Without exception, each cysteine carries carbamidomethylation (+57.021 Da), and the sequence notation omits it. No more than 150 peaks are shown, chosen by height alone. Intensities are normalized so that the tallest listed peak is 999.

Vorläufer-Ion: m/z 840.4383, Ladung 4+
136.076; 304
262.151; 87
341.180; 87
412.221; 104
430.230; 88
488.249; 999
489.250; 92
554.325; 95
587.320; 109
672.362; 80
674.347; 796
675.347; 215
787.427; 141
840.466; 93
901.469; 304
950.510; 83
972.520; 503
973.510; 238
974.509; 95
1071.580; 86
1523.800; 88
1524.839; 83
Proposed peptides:
1. ASASLLEPITIEAYGSTMPINQVANISVPESR (confidence 0.90)
Mods: none; Formula: C146H240N38O50S; Calculated mass: 3357.7126 Da; Intensity explained: 84%; Species: Brucella abortus; Observed mass: 3357.724 Da
Assigned peaks: 262.151 is y2 +SR; 488.249 is y4 +PE; 587.320 is y5 +V; 674.347 is y6 +S; 787.427 is y7 +I; 901.469 is y8 +N; 972.520 is y9 +A; 1071.580 is y10 +V; 1523.800 is y14; 430.230 is b5; 672.362 is b7 +LE; 412.221 is b5-H2O; 136.076 is imm. Y; 489.250 is y4 isotope; 675.347 is y6 isotope

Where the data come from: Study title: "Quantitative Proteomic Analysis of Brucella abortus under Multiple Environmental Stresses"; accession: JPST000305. Material from Brucella abortus was analysed. Proteins were proteolysed with trypsin. Data were collected on Q Exactive.